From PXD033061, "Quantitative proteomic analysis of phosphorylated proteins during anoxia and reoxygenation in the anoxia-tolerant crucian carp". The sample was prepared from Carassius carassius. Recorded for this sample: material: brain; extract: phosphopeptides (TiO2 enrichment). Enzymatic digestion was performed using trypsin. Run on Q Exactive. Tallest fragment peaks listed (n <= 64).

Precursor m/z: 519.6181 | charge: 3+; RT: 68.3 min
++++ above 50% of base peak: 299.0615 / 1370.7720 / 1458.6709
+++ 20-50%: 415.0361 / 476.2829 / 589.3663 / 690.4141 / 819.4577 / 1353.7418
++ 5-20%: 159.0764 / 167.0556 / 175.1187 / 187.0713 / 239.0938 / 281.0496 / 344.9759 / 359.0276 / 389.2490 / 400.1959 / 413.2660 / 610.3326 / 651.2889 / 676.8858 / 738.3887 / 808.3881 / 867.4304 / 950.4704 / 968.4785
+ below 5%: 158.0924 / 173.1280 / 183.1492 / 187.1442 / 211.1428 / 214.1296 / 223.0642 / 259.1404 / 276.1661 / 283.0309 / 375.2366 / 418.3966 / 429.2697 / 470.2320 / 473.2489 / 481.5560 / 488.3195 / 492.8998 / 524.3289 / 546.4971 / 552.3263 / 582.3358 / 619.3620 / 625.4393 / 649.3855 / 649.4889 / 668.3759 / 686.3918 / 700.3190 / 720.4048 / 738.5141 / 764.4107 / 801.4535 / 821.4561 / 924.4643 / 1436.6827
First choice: DAGRPLQETLSLTR
Estimated confidence: confident, 99%
Mods: none | Chemical formula: C65H113N21O23 | Matched intensity: 49% | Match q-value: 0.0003 | Protein match: G protein-regulated inducer of neurite outgrowth 1-like (LOC113057617, A0A6P6LC39) | Residues: 287-300 | Precursor neutral mass: 1555.832 Da
Fragment annotation: y12 1370.77; y4 476.28; y5 589.37; y7 819.46; y12-NH3 1353.74; y6 690.41; b7 738.39; a2 159.08; b6 610.33; b8 867.43; b9-H2O 950.47; b9 968.48; y1 175.12; b2 187.07; b4 400.20; y3 389.25; y12-H2O++ 676.89; a6 582.34; y7-H2O 801.45; y2 276.17; internal PL-CO 183.15; y1-NH3 158.09; internal GR 214.13; internal PL 211.14; y2-NH3 259.14